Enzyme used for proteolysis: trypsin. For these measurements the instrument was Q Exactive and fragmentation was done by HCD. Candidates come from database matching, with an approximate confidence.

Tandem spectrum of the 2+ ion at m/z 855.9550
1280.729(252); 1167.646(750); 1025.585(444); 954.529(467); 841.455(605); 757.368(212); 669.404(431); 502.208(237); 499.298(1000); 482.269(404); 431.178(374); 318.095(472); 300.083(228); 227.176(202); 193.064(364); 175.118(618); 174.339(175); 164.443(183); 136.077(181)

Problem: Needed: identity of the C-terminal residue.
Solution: R = arginine.

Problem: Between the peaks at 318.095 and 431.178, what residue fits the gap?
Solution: Taking the difference yields 113.083, in agreement with leucine or isoleucine (L/I), residue mass 113.084.

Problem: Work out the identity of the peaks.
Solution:
175.118 → y1
499.298 → y4
669.404 → y6
841.455 → y8
954.529 → y9
1025.585 → y10
1167.646 → y12
1280.729 → y13
318.095 → b3
431.178 → b4
757.368 → b8
482.269 → y4-NH3
300.083 → b3-H2O
227.176 → int LI

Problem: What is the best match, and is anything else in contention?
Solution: DSDLIAAALGDAVPQVR
Probability correct: 0.99